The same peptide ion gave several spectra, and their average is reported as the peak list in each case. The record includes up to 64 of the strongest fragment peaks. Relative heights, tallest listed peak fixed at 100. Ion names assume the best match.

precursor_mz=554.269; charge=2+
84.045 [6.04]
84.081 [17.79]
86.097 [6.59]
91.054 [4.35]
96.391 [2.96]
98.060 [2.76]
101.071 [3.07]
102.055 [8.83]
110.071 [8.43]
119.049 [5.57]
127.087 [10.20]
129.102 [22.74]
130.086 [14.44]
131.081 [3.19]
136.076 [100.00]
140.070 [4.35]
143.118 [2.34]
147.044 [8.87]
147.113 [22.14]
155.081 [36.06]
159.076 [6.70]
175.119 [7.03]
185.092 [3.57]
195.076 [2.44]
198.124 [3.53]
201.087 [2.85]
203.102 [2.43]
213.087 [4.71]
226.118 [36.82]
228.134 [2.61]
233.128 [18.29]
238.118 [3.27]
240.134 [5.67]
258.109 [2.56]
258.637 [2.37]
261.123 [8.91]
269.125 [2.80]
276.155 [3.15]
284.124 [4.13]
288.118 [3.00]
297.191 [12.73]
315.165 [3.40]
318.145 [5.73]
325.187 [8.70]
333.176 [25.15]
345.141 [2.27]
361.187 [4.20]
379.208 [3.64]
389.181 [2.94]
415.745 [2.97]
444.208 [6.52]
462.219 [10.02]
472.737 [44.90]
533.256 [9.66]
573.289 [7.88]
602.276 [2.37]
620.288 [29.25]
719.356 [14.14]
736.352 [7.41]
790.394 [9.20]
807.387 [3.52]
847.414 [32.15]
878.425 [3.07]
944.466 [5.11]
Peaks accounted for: 147.113 = y1 | 276.155 = y2 | 333.176 = y3 | 462.219 = y4 | 533.256 = y5 | 620.288 = y6 | 719.356 = y7 | 790.394 = y8 | 847.414 = y9 | 944.466 = y10 | 472.737 = y10^2+ | 261.123 = b2 | 318.145 = b3 | 389.181 = b4 | 129.102 = y1-18 | 130.086 = y1-17 | 315.165 = y3-18 | 444.208 = y4-18 | 602.276 = y6-18 | 233.128 = a2 | 361.187 = a4 | 127.087 = int(PG-28) | 131.081 = int(SA-28) | 155.081 = int(PG) | 159.076 = int(SA) | 201.087 = int(AE) | 226.118 = int(PGA) | 228.134 = int(GAV) | 258.109 = int(AEG) | 288.118 = int(SAE) | 325.187 = int(PGAV) | 345.141 = int(SAEG) | 84.045 = immonium E-18 | 84.081 = immonium K-17 | 102.055 = immonium E | 136.076 = immonium Y
Hits:
  YPGAVSAEGEK: 99%
Monoisotopic mass: 1106.5244 Da
Bond coverage: 10 of 10
Residues the ladder does not order: none

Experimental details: Organism of origin: Escherichia coli. Acquired with HCD fragmentation.